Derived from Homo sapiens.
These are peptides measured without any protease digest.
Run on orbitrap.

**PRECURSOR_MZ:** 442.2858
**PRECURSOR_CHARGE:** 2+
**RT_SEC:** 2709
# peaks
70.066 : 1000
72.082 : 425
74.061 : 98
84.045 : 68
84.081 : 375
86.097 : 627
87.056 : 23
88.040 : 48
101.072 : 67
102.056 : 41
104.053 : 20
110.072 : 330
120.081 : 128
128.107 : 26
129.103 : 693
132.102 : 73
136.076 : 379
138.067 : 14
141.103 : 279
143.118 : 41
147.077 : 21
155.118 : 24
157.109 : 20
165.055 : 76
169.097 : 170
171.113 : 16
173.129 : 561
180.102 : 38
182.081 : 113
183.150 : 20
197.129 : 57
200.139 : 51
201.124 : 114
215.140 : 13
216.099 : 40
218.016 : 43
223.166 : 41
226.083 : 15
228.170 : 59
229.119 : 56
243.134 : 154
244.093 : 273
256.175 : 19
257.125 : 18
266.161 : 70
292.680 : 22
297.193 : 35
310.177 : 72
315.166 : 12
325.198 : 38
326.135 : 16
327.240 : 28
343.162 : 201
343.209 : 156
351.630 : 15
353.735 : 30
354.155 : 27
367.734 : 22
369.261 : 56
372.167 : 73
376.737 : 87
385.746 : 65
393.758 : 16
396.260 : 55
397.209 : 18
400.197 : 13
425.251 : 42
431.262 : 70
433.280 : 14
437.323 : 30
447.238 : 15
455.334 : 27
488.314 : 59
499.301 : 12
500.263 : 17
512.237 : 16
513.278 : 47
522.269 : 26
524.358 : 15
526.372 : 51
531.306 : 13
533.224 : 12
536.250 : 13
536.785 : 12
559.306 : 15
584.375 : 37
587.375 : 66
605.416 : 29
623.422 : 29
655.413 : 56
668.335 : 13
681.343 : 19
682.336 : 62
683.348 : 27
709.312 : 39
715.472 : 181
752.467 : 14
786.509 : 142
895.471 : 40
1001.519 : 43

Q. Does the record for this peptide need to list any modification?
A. No.

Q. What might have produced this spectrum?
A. PAKVKVEL
Conf.: secure
Other candidates: n/a

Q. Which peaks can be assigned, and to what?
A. P immonium 70.066, V immonium 72.082, E-H2O immonium 84.045, K-NH3 immonium 84.081, L/I immonium 86.097, E immonium 102.056, y1 132.102, a2 141.103, b2 169.097, y2-H2O 243.134, b3 297.193, internal VKV 327.240, b7-H2O++ 367.734, b7++ 376.737, y7++ 393.758, b4 396.260, parent-H2O++ 433.280, internal KVKV 455.334, y4 488.314, b5 524.358, y5 587.375, b6-H2O 605.416, b6 623.422, y6 715.472, b7 752.467, y7 786.509

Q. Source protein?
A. HMG domain-containing protein 3 (HMGXB3, Q12766), residues 350 to 357.

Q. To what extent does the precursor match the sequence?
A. With a calculated m/z of 442.2842, the error comes to +3.6 ppm.